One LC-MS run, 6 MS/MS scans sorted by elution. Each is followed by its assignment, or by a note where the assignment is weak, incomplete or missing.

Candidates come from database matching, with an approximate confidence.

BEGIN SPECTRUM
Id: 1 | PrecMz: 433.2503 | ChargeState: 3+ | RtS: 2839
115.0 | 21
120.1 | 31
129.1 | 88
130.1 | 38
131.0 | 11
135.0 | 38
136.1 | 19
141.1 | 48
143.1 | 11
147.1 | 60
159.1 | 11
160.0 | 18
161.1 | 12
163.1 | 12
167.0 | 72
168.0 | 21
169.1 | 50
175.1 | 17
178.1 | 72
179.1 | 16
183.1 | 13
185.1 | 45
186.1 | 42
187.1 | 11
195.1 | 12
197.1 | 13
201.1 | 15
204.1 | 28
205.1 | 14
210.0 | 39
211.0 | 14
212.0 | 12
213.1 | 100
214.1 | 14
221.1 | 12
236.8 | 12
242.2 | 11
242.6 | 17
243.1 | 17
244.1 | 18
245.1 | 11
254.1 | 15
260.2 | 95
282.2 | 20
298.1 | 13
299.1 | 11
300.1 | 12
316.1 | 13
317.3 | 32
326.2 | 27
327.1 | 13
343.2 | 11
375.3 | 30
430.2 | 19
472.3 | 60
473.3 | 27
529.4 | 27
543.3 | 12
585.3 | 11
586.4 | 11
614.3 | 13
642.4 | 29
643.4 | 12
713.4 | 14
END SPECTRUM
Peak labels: 147.1 = y1 +K; 260.2 = y2 +L; 375.3 = y3 +D; 472.3 = y4 +P; 236.8 = y4^2+; 585.3 = y5 +L; 543.3 = y9^2+; 213.1 = b2 +VL; 642.4 = b5 +KE[+57.0215]D; 713.4 = b6 +A; 129.1 = y1-18; 242.2 = y2-18; 243.1 = y2-17; 185.1 = a2; 643.4 = b5 isotope
Leading candidate: VLKE[+57.0215]DALPDLK
Probability: 0.35
Alternative assignments: VLKED[+57.0215]ALPDLK (0.25); VLK[+57.0215]EDALPDLK (0.10); none of these (0.30)

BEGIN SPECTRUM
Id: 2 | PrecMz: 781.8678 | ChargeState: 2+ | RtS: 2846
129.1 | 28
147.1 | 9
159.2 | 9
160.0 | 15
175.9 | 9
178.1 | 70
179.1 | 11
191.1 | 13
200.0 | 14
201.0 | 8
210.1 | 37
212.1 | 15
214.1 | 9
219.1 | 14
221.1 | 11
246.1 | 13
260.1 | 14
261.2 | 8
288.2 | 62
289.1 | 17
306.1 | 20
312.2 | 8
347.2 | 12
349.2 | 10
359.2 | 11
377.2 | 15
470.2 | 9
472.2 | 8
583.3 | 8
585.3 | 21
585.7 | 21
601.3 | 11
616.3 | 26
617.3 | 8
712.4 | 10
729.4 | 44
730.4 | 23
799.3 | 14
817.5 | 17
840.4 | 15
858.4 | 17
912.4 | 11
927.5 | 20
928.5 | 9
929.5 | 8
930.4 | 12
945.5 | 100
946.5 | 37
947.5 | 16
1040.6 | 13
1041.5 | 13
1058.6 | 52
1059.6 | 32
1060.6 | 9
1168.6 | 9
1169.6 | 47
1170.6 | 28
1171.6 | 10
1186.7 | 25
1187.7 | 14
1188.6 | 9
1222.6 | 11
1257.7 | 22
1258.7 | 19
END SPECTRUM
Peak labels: 147.1 = y1 +K; 616.3 = y4 +H[+57.0215]C[+57.0215]D; 729.4 = y5 +L; 858.4 = y6 +E; 945.5 = y7 +S; 1058.6 = y8 +L; 1186.7 = y9 +Q; 1257.7 = y10 +A; 159.2 = b2 +GT; 306.1 = b3 +F; 377.2 = b4 +A; 129.1 = y1-18; 712.4 = y5-17; 840.4 = y6-18; 927.5 = y7-18; 1040.6 = y8-18; 1041.5 = y8-17; 1168.6 = y9-18; 1169.6 = y9-17; 288.2 = b3-18; 359.2 = b4-18; 601.3 = b6-17; 817.5 = b8-17; 349.2 = a4; 617.3 = y4 isotope; 730.4 = y5 isotope; 928.5 = y7-18 isotope; 946.5 = y7 isotope; 1059.6 = y8 isotope; 1170.6 = y9-17 isotope; 1187.7 = y9 isotope; 1258.7 = y10 isotope
Leading candidate: GTFAQLSELH[+57.0215]C[+57.0215]DK
Probability: 0.60
Alternative assignments: GTFAQLSELHC[+57.0215]D[+57.0215]K (0.10); none of these (0.30)

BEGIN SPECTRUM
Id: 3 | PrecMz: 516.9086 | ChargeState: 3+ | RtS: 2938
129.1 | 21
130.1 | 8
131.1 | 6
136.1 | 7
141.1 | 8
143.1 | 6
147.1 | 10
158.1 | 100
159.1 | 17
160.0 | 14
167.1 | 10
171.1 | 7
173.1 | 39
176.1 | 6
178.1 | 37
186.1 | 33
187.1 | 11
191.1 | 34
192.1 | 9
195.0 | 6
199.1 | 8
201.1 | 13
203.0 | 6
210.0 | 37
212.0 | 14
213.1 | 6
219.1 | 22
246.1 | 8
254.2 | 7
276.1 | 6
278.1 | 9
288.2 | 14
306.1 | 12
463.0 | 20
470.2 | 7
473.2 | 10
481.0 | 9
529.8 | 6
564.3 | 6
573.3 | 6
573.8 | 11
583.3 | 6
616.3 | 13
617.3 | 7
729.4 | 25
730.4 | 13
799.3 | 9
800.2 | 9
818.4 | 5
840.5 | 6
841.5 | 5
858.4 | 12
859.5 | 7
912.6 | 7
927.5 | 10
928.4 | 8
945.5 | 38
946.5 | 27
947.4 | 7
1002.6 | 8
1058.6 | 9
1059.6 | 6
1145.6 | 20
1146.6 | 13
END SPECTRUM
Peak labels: 147.1 = y1 +K; 616.3 = y4 +H[+57.0215]C[+57.0215]D; 729.4 = y5 +L; 858.4 = y6 +E; 945.5 = y7 +S; 1058.6 = y8 +L; 529.8 = y8^2+; 306.1 = b3 +GTF; 246.1 = b5^2+ +AN; 564.3 = b10^2+; 129.1 = y1-18; 141.1 = b2-18; 288.2 = b3-18; 473.2 = y7^2+ or b5-18; 617.3 = y4 isotope; 730.4 = y5 isotope; 859.5 = y6 isotope; 946.5 = y7 isotope; 1059.6 = y8 isotope
Leading candidate: GTFANLSELH[+57.0215]C[+57.0215]DK
Probability: 0.60
Alternative assignments: GTFANLSELHC[+57.0215]D[+57.0215]K (0.10); none of these (0.30)

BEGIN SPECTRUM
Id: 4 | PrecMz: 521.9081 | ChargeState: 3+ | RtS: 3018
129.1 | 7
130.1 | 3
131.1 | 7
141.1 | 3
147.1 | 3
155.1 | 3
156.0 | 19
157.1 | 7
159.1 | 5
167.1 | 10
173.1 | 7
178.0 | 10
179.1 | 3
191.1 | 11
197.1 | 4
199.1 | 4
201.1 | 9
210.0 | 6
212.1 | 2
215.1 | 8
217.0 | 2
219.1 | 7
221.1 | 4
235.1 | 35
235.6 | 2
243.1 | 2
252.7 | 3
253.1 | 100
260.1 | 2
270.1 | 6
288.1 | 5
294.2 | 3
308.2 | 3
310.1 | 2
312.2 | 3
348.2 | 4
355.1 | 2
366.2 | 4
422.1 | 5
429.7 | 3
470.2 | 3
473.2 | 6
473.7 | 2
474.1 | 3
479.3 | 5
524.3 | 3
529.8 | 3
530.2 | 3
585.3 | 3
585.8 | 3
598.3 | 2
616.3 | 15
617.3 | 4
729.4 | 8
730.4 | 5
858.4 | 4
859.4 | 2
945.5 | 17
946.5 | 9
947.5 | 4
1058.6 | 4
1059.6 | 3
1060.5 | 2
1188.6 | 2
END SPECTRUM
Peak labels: 147.1 = y1 +K; 422.1 = y3 +C[+57.0215]D; 616.3 = y4 +H[+57.0215]; 729.4 = y5 +L; 858.4 = y6 +E; 429.7 = y6^2+; 945.5 = y7 +S; 1058.6 = y8 +L; 529.8 = y8^2+; 159.1 = b2 +GT; 598.3 = y4-18; 141.1 = b2-18; 288.1 = b3-18; 131.1 = a2; 617.3 = y4 isotope; 859.4 = y6 isotope; 946.5 = y7 isotope; 1059.6 = y8 isotope
Leading candidate: GTFAELSELH[+57.0215]C[+57.0215]DK
Probability: 0.65
Alternative assignments: GTFAELSELHC[+57.0215]D[+57.0215]K (0.10); none of these (0.25)

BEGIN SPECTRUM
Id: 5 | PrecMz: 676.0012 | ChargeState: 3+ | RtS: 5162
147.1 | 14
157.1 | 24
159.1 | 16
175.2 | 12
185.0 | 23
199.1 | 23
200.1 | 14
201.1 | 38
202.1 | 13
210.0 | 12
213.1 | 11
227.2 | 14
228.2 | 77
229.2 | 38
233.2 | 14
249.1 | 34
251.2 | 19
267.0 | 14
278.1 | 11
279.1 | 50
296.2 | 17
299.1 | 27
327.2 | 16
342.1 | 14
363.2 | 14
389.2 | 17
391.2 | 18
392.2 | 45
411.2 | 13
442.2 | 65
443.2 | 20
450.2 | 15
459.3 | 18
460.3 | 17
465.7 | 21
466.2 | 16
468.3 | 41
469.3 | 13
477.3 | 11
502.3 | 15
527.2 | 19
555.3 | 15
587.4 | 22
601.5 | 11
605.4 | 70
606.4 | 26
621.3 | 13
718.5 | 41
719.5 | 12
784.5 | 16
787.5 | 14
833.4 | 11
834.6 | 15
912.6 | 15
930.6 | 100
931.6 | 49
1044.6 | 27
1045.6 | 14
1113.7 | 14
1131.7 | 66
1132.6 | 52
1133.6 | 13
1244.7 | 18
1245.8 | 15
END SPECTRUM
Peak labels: 147.1 = y1 +K; 411.2 = y3 +TY; 468.3 = y4 +G; 605.4 = y5 +H; 718.5 = y6 +I; 833.4 = y7 +D; 930.6 = y8 +P; 465.7 = y8^2+; 1044.6 = y9 +N; 1131.7 = y10 +S; 1244.7 = y11 +I; 228.2 = b2 +[+43.0058]-AL; 391.2 = b3 +Y; 587.4 = y5-18; 363.2 = a3; 469.3 = y4 isotope; 606.4 = y5 isotope; 719.5 = y6 isotope; 931.6 = y8 isotope; 1045.6 = y9 isotope; 1132.6 = y10 isotope; 1245.8 = y11 isotope
Leading candidate: [+43.0058]-ALYYDLISNPDIHGTYK
Probability: 0.85
Alternative assignments: none of these (0.15)

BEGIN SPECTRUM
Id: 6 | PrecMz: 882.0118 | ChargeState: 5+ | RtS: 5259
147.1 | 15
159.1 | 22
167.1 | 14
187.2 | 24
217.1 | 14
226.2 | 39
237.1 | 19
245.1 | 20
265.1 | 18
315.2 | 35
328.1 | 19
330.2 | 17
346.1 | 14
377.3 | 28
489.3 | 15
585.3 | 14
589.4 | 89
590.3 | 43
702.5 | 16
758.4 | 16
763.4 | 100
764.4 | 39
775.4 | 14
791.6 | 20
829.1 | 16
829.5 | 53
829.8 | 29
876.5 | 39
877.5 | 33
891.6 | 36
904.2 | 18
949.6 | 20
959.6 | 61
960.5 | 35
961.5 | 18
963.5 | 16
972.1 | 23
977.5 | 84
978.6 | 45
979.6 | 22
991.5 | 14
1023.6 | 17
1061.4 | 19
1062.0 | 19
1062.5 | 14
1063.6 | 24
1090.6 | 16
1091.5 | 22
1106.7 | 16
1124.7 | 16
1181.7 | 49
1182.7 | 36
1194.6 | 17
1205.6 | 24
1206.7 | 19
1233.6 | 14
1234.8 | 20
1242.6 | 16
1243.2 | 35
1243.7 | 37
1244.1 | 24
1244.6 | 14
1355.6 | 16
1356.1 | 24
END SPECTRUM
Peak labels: 147.1 = y1 +K; 377.3 = y3 +TE; 589.4 = y5 +PD; 702.5 = y6 +L; 963.5 = y8 +C[+57.0215]T; 1242.6 = y21^2+; 829.1 = y21^3+; 763.4 = b6; 876.5 = b7 +L; 977.5 = b8 +T; 489.3 = b8^2+; 1090.6 = b9 +L; 1205.6 = b10 +D; 1234.8 = b21^2+; 1233.6 = y21-18^2+; 237.1 = b2-17; 959.6 = b8-18; 226.2 = a2; 590.3 = y5 isotope; 764.4 = b6 isotope; 960.5 = b8-18 isotope; 978.6 = b8 isotope; 1206.7 = b10 isotope
Leading candidate: RPC[+57.0215]FSDLTLDETYVPKPFDGESFTFH[+57.0215]ADIC[+57.0215]TLPDTEK
Probability: 0.25
Alternative assignments: none of these (0.75)

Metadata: The peptides come from proteins digested with trypsin. Tandem mass spectra were obtained by HCD. MS2 resolution: low (0.5 m/z tolerance).